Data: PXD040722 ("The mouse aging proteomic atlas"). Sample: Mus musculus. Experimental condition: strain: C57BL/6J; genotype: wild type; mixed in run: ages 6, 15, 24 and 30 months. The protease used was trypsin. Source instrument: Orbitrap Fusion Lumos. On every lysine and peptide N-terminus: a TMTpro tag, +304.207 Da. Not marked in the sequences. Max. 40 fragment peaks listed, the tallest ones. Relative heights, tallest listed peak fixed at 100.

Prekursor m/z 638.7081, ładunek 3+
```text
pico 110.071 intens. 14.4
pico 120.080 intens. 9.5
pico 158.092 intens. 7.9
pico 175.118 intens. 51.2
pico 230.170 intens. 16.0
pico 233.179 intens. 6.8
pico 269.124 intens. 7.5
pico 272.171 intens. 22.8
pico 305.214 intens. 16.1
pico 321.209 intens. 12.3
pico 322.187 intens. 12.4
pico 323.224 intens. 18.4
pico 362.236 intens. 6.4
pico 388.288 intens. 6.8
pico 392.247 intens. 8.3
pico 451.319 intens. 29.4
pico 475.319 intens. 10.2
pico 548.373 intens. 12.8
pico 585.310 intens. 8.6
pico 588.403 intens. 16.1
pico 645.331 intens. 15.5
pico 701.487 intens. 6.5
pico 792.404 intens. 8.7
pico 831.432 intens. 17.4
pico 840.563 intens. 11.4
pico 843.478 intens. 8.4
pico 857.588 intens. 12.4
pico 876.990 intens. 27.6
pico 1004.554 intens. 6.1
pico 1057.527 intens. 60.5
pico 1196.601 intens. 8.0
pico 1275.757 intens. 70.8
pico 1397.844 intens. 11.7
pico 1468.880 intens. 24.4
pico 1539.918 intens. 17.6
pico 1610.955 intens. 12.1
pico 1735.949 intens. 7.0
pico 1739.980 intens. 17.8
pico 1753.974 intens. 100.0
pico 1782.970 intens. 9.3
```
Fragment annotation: 175.118: y1 +R | 645.331: y7 | 831.432: y9 +SV | 1057.527: y11 +PE | 362.236: b1 +G | 475.319: b2 +I | 588.403: b3 +L | 701.487: b4 +L | 857.588: b5 +R | 1397.844: b11 | 1468.880: b12 +A | 1539.918: b13 +A | 1610.955: b14 +A | 158.092: y1-NH3 | 1196.601: y12-NH3 | 840.563: b5-NH3 | 305.214: tag ion
Peptide: GILLRPESVGAAAAER (0.99)
Chemical formula: C77[13C]7H145N23[15N]2O25
Calculated monoisotopic mass: 1913.1019 Da
Precursor mass error: +0.3 ppm
Share of listed intensity explained: 41%
Backbone bonds with an ion: 12 of 15
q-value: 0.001
Organism: Mus musculus